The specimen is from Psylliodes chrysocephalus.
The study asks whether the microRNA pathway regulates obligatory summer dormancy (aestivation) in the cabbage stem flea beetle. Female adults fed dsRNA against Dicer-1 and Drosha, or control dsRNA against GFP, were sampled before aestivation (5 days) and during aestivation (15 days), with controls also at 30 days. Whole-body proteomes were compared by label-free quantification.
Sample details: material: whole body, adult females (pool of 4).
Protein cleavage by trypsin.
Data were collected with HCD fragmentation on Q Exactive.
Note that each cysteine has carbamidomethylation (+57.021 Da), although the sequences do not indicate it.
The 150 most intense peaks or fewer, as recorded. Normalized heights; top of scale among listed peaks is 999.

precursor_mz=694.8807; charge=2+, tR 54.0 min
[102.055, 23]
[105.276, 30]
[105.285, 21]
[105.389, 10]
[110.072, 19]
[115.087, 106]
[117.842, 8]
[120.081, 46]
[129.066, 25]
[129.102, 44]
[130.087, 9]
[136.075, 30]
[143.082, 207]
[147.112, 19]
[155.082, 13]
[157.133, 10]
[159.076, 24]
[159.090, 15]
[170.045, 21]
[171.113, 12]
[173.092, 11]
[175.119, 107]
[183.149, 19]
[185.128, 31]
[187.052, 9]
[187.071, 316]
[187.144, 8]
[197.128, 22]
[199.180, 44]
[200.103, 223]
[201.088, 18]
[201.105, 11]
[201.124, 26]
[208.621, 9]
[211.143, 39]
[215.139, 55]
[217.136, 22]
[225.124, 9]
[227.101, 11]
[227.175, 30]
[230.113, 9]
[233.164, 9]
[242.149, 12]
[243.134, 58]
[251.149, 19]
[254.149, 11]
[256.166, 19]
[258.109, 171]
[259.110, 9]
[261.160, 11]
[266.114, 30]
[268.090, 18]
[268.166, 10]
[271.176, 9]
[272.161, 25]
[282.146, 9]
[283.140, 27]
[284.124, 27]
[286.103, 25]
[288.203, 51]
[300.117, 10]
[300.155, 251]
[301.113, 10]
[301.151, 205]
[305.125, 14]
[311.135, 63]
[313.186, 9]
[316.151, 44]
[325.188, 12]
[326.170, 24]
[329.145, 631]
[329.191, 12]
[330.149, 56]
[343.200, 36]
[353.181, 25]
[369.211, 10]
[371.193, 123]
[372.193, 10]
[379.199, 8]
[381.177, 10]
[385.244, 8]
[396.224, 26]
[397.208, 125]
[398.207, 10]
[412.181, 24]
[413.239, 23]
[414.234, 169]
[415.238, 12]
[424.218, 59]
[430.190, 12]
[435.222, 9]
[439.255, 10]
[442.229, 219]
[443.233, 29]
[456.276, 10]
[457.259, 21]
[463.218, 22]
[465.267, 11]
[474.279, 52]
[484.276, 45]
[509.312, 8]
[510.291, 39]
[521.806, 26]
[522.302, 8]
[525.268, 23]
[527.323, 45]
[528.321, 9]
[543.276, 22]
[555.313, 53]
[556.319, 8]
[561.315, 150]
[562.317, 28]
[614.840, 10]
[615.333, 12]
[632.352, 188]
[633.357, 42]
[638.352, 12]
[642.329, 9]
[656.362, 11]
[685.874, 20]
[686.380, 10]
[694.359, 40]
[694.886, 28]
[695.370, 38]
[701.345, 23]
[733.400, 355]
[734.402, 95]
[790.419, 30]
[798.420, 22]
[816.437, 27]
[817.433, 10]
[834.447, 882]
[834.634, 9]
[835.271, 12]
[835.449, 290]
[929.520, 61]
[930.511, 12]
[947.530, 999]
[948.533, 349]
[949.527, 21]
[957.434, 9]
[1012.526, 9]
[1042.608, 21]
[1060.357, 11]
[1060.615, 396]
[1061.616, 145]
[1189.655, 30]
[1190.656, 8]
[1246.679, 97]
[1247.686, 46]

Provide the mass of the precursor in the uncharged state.
It is 1387.747 Da, since (m/z − 1.00728) × 2 gives that value.

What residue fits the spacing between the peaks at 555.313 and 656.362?
Delta = 101.049; match: threonine (T) (residue mass 101.048).

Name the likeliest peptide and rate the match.
AAGEILTTASWIR - very high, 99%

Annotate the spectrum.
- 175.119: y1
- 288.203: y2
- 474.279: y3
- 561.315: y4
- 632.352: y5
- 733.400: y6
- 834.447: y7
- 947.530: y8
- 1060.615: y9
- 1189.655: y10
- 1246.679: y11
- 143.082: b2
- 200.103: b3
- 329.145: b4
- 442.229: b5
- 555.313: b6
- 656.362: b7
- 271.176: y2-17
- 457.259: y3-17
- 816.437: y7-18
- 929.520: y8-18
- 930.511: y8-17
- 465.267: y8-18^2
- 1042.608: y9-18
- 521.806: y9-18^2
- 614.840: y11-18^2
- 311.135: b4-18
- 424.218: b5-18
- 638.352: b7-18
- 115.087: a2
- 301.151: a4
- 414.234: a5
- 527.323: a6
- 685.874: p-18^2
- 129.066: internal-AG
- 155.082: internal-TA-18
- 159.076: internal-AS
- 173.092: internal-TA
- 187.071: internal-GE
- 187.144: internal-LT-28
- 197.128: internal-LT-18
- 199.180: internal-IL-28
- 215.139: internal-LT
- 225.124: internal-EI-18
- 227.175: internal-IL
- 243.134: internal-EI
- 258.109: internal-AGE
- 282.146: internal-GEI-18
- 300.155: internal-GEI
- 371.193: internal-AGEI
- 413.239: internal-GEIL
- 102.055: imm(E)
- 159.090: imm(W)
- 201.105: b3 iso1
- 259.110: internal-AGE iso1
- 330.149: b4 iso1
- 372.193: internal-AGEI iso1
- 415.238: a5 iso1
- 443.233: b5 iso1
- 556.319: b6 iso1
- 562.317: y4 iso1
- 633.357: y5 iso1
- 686.380: p-18^2 iso1
- 734.402: y6 iso1
- 835.449: y7 iso1
- 948.533: y8 iso1
- 1061.616: y9 iso1
- 1190.656: y10 iso1
- 1247.686: y11 iso1